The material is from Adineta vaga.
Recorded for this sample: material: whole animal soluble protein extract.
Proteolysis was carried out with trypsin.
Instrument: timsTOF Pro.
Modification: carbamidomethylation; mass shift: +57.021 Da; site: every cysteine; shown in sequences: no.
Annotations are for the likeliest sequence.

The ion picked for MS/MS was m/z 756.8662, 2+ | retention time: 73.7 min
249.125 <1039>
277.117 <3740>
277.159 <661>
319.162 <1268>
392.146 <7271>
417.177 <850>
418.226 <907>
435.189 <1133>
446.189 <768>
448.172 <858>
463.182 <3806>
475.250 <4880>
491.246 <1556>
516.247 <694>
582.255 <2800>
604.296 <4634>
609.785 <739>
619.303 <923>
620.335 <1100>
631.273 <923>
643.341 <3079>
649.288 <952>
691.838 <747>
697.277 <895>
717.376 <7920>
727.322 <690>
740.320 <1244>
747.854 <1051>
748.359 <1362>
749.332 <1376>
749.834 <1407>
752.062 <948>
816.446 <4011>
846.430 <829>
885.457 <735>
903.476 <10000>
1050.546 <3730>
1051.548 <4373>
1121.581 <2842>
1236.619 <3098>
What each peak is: y3 +GDK 319.162 | y4 +V 418.226 | y5 +G 475.250 | y7 +VE(me) 717.376 | y8 +V 816.446 | y9 +S 903.476 | y10 +F 1050.546 | y11 +A 1121.581 | y12 +D 1236.619 | b2 +FE 277.117 | b3 +D 392.146 | b4 +A 463.182 | b6 +FS 697.277 | y9-H2O 885.457 | a2 249.125 | a4 435.189 | prec-H2O(2+) 747.854 | prec-NH3(2+) 748.359 | y10+i 1051.548
Top hit: FEDAFSVVE(me)GVGDK
Chance of being right: 25%